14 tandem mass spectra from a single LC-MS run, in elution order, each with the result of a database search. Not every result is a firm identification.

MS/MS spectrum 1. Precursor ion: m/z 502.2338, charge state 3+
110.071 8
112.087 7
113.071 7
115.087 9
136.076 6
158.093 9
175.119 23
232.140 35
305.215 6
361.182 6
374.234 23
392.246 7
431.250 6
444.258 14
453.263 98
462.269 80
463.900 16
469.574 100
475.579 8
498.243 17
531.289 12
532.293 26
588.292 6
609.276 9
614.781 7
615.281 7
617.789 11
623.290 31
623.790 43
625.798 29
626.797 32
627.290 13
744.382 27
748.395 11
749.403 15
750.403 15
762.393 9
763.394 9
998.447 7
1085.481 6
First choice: (tmtpro)-SYS(ph)REHEGR
Confidence in the match: fair
Other possibilities: (tmtpro)-S(ph)YSREHEGR [speculative]
What each peak is, taking the likeliest candidate: {"469.574": "prec-H3PO4 3+", "232.140": "y2", "175.119": "y1", "498.243": "y4", "627.290": "y5", "158.093": "y1-NH3", "609.276": "y5-H2O", "110.071": "imm H", "392.246": "b1", "112.087": "imm R-NH3", "136.076": "imm Y", "361.182": "y3", "588.292": "b7-H3PO4 2+", "305.215": "whole tag"}

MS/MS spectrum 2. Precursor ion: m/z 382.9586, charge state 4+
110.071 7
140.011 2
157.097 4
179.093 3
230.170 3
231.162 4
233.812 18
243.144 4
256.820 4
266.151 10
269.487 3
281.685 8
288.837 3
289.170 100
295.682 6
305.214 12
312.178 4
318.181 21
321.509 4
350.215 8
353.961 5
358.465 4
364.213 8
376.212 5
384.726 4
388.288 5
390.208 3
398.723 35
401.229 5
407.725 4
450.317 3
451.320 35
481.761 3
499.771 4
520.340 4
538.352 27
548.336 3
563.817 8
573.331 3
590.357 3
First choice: (tmtpro)-REHS(ph)PSK(tmtpro)
Confidence in the match: firm
What each peak is: {"451.320": "y1", "398.723": "b4-H3PO4 2+", "538.352": "y2", "305.214": "whole tag", "364.213": "b3 2+", "110.071": "imm H", "295.682": "b2 2+", "231.162": "b1 2+", "358.465": "prec-H3PO4 4+", "520.340": "y2-H2O", "243.144": "b3 3+", "573.331": "b2-NH3", "590.357": "b2"}

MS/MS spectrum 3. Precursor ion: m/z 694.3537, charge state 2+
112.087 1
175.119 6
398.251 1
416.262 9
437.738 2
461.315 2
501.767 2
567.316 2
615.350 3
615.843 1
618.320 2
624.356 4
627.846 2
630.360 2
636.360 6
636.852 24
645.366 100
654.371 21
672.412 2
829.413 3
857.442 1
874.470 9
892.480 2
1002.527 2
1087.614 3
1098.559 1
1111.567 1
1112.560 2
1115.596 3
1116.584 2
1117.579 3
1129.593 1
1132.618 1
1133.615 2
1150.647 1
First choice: (tmtpro)-RAAS(ph)SDQLR
Confidence in the match: good
What each peak is: {"645.366": "prec-H3PO4 2+", "874.470": "b6-H3PO4", "416.262": "y3", "175.119": "y1", "1115.596": "b8-H3PO4", "829.413": "y8-H3PO4", "618.320": "y5", "461.315": "b1", "437.738": "b6-H3PO4 2+", "501.767": "b7-H3PO4 2+", "672.412": "b4-H3PO4", "1002.527": "b7-H3PO4", "112.087": "imm R-NH3", "398.251": "y3-H2O"}

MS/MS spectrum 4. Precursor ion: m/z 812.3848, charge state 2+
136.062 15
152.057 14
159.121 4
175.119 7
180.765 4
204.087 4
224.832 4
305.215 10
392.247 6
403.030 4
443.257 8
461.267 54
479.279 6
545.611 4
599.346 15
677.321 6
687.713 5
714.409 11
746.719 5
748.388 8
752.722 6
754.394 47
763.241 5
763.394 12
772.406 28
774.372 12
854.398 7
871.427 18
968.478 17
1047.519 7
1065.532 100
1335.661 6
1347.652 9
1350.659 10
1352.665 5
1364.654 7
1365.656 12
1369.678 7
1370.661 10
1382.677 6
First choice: (tmtpro)-SS(ph)PPPPPSGSSSR
Confidence in the match: good
What each peak is: {"1065.532": "y11", "461.267": "b2-H3PO4", "871.427": "y9", "968.478": "y10", "763.394": "prec-H3PO4 2+", "774.372": "y8", "305.215": "whole tag", "854.398": "y9-NH3", "1047.519": "y11-H2O", "175.119": "y1", "392.247": "b1", "677.321": "y7"}

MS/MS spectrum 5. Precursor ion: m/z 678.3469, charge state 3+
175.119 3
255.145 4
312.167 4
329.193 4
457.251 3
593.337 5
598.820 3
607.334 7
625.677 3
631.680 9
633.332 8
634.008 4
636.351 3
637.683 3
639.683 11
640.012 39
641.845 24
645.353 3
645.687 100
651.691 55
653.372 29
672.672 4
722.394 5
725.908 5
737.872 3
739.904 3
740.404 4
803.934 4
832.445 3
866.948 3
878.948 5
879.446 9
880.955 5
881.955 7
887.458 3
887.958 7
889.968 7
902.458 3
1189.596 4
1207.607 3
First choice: (tmtpro)-RERPSGPES(ph)PVQGPR
Confidence in the match: good
What each peak is: {"645.687": "prec-H3PO4 3+", "653.372": "y6", "641.845": "b9-H3PO4 2+", "607.334": "b8 2+", "722.394": "y7-H3PO4", "740.404": "b11-H3PO4 2+ iso1", "1189.596": "y12-H3PO4", "672.672": "prec-NH3 3+", "255.145": "y2-NH3", "312.167": "y3-NH3", "803.934": "b12-H3PO4 2+", "329.193": "y3", "832.445": "b13-H3PO4 2+", "598.820": "b8-NH3 2+", "457.251": "y4", "737.872": "y14-H3PO4 2+", "636.351": "y6-NH3", "175.119": "y1", "739.904": "b11-H3PO4 2+"}

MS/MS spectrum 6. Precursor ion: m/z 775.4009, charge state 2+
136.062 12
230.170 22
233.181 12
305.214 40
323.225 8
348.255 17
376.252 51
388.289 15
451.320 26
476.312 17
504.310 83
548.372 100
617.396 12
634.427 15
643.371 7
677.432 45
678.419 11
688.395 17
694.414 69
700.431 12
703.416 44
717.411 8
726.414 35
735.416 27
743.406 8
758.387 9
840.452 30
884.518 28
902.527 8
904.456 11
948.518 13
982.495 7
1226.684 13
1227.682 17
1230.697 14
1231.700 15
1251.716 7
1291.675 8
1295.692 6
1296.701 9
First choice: (tmtpro)-AQPSM(ox)S(ph)PK(tmtpro)
Confidence in the match: firm
What each peak is: {"548.372": "y2", "504.310": "b2", "376.252": "b1", "305.214": "whole tag", "726.414": "prec-H3PO4 2+", "451.320": "y1", "688.395": "b4", "348.255": "a1", "476.312": "a2", "948.518": "y6-H3PO4", "617.396": "y3-H3PO4", "904.456": "b6-H3PO4", "743.406": "prec-CH4SO 2+", "982.495": "y6-CH4SO"}

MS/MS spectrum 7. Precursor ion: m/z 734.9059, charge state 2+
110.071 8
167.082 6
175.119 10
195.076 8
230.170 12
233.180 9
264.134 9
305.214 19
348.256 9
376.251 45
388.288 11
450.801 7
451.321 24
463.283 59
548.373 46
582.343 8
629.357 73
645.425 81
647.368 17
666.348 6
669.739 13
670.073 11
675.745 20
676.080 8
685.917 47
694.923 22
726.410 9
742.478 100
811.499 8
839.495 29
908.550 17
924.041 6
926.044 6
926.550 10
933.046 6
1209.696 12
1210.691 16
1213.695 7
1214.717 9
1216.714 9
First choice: (tmtpro)-ASPS(ph)PPPK(tmtpro)
Confidence in the match: firm
What each peak is: {"742.478": "y4", "645.425": "y3", "629.357": "b4-H3PO4", "463.283": "b2", "685.917": "prec-H3PO4 2+", "548.373": "y2", "376.251": "b1", "451.321": "y1", "305.214": "whole tag", "908.550": "y6-H3PO4", "726.410": "b5-H3PO4", "348.256": "a1", "811.499": "y5-H3PO4"}

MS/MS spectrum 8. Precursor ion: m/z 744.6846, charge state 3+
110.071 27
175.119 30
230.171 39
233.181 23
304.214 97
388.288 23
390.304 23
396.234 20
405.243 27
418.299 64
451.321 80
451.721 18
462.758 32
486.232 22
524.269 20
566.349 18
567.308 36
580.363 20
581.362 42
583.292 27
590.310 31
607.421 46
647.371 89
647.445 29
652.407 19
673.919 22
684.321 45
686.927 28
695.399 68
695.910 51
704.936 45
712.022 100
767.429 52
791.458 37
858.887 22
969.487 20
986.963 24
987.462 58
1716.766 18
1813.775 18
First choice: (tmtpro)-LYADSDSGDDS(ph)DK(tmtpro)R
Confidence in the match: tentative
Other possibilities: (tmtpro)-LYADSDS(ph)GDDSDK(tmtpro)R [tentative]
What each peak is, taking the likeliest candidate: {"712.022": "prec-H3PO4 3+", "304.214": "y2 2+", "418.299": "b1", "767.429": "b4", "607.421": "y2", "684.321": "y10-H3PO4 2+", "581.362": "b2", "175.119": "y1", "583.292": "y8-H3PO4 2+", "390.304": "a1", "858.887": "y13-H3PO4 2+", "396.234": "y4-H3PO4 2+", "969.487": "b6", "1716.766": "y13-H3PO4"}

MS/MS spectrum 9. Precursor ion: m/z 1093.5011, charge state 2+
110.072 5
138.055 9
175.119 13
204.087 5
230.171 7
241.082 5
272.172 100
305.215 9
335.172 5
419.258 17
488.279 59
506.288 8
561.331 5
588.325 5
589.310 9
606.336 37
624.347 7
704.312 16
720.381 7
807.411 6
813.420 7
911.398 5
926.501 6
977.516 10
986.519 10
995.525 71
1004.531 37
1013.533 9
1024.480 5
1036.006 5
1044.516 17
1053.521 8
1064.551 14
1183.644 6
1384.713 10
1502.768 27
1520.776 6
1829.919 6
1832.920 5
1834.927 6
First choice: (tmtpro)-NS(ph)PNNISGISNPPGT(ph)PR
Confidence in the match: firm
What each peak is: {"272.172": "y2", "488.279": "b2-H3PO4", "606.336": "y6-H3PO4", "1502.768": "y15-H3PO4", "1044.516": "prec-H3PO4 2+", "419.258": "b1", "704.312": "y6", "1064.551": "y11-H3PO4", "175.119": "y1", "1384.713": "b11-H3PO4", "977.516": "y10-H3PO4", "1013.533": "b7-H3PO4", "305.215": "whole tag", "813.420": "b5-H3PO4", "720.381": "y7-H3PO4", "926.501": "b6-H3PO4", "807.411": "y8-H3PO4", "1183.644": "b9-H3PO4", "911.398": "b5", "1024.480": "b6"}

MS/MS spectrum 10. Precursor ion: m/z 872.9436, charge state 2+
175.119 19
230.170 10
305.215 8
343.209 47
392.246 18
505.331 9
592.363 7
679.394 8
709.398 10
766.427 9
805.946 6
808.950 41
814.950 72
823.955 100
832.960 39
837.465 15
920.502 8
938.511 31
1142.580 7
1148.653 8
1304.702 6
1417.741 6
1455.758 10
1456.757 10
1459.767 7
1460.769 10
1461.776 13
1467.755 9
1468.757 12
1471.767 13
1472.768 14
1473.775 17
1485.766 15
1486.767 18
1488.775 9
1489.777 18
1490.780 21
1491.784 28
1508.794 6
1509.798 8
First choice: (tmtpro)-SLSSSATPLSS(ph)PAR
Confidence in the match: good
What each peak is: {"823.955": "prec-H3PO4 2+", "343.209": "y3", "938.511": "b7", "175.119": "y1", "392.246": "b1", "837.465": "b6", "709.398": "y7-H3PO4", "766.427": "b5", "505.331": "b2", "679.394": "b4", "920.502": "b7-H2O", "1148.653": "b9", "305.215": "whole tag", "592.363": "b3", "1142.580": "y12-H3PO4", "1304.702": "b11-H3PO4"}

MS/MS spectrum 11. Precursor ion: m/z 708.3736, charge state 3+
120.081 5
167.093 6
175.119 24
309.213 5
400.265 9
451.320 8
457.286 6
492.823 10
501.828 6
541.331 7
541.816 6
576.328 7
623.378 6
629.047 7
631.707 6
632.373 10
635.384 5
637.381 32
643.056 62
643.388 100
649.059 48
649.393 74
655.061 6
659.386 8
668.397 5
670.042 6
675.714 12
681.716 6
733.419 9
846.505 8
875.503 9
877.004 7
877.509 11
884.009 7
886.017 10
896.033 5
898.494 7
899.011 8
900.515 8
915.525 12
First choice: (tmtpro)-RRLS(ph)NVS(ph)LTGVSTIR
Confidence in the match: firm
What each peak is: {"175.119": "y1", "675.714": "prec-H3PO4 3+", "915.525": "y9-H3PO4", "632.373": "y6", "400.265": "b4-H3PO4 2+", "733.419": "y7", "846.505": "y8", "457.286": "b5-H3PO4 2+", "309.213": "b2 2+"}

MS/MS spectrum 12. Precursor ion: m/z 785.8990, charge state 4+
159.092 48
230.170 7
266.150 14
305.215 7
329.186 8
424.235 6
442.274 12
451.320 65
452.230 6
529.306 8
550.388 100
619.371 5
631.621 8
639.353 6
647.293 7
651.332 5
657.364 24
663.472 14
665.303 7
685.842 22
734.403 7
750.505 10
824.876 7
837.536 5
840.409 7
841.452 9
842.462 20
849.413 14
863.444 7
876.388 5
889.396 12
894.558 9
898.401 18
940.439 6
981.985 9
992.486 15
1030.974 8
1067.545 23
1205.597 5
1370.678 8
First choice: (tmtpro)-HSQPSPEPHS(ph)PTEPPAWGSSIVK(tmtpro)
Confidence in the match: firm
What each peak is: {"550.388": "y2", "451.320": "y1", "159.092": "imm W", "657.364": "b3", "1067.545": "b7", "685.842": "b10-H3PO4 2+", "898.401": "b13 2+", "849.413": "b13-H3PO4 2+", "663.472": "y3", "266.150": "internal-PPA", "889.396": "b13-H2O 2+", "442.274": "b1", "750.505": "y4", "894.558": "y6", "981.985": "b16-H3PO4 2+", "841.452": "b5", "1030.974": "b16 2+", "329.186": "b3 2+", "1370.678": "b10-H3PO4", "529.306": "b2", "631.621": "b14 3+", "305.215": "whole tag", "824.876": "b12-H2O 2+", "452.230": "internal-PPAW", "639.353": "b3-H2O", "837.536": "y5", "651.332": "b9 2+"}

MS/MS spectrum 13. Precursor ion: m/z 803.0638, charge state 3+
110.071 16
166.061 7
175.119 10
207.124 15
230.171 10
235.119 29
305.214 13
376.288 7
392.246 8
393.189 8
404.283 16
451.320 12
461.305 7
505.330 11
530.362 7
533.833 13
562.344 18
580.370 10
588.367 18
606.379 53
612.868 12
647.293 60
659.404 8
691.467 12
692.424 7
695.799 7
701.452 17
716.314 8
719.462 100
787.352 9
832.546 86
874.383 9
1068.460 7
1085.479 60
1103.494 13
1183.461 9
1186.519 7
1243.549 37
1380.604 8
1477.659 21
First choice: (tmtpro)-SLTLLPHGTPNSAS(ph)PC(cam)SQR
Confidence in the match: firm
What each peak is: {"719.462": "b4", "832.546": "b5", "1085.479": "y10-H3PO4", "647.293": "y5", "606.379": "b3", "1243.549": "y12-H3PO4", "235.119": "internal-PH", "1477.659": "y14-H3PO4", "588.367": "b3-H2O", "562.344": "b8 2+", "701.452": "b4-H2O", "110.071": "imm H", "207.124": "internal-PH-CO", "305.214": "whole tag", "533.833": "b7 2+", "612.868": "b9 2+", "691.467": "a4", "505.330": "b2", "175.119": "y1", "874.383": "y8-H3PO4", "1183.461": "y10", "787.352": "y7-H3PO4", "1380.604": "y13-H3PO4", "393.189": "internal-PHGT", "716.314": "y6-H3PO4", "392.246": "b1", "1186.519": "y11-H3PO4"}

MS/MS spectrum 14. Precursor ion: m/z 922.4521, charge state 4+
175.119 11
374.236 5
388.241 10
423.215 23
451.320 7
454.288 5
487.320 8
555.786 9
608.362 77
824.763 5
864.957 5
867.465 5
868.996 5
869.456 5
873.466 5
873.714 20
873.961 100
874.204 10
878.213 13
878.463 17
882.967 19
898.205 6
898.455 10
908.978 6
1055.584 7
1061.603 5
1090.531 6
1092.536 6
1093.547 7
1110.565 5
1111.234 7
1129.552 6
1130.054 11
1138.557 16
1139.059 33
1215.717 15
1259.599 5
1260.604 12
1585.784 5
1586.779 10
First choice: (tmtpro)-FSVIRPQT(ph)PPPQTPSSC(cam)LTPVS(ph)PGTSDGRR
Confidence in the match: tentative
What each peak is: {"608.362": "b8-H3PO4 2+", "1139.059": "y22-H3PO4 2+ iso1", "423.215": "y8 2+", "1138.557": "y22-H3PO4 2+", "1215.717": "b8-H3PO4", "175.119": "y1", "388.241": "y3", "555.786": "y11-H3PO4 2+", "908.978": "b13-NH3 2+", "1110.565": "y11-H3PO4", "454.288": "b5 2+"}

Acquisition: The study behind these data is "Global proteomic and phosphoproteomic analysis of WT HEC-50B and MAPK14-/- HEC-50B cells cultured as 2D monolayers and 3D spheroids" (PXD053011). Source organism: Homo sapiens. Digestion was done with trypsin. Measured on Orbitrap Exploris 480 (HCD).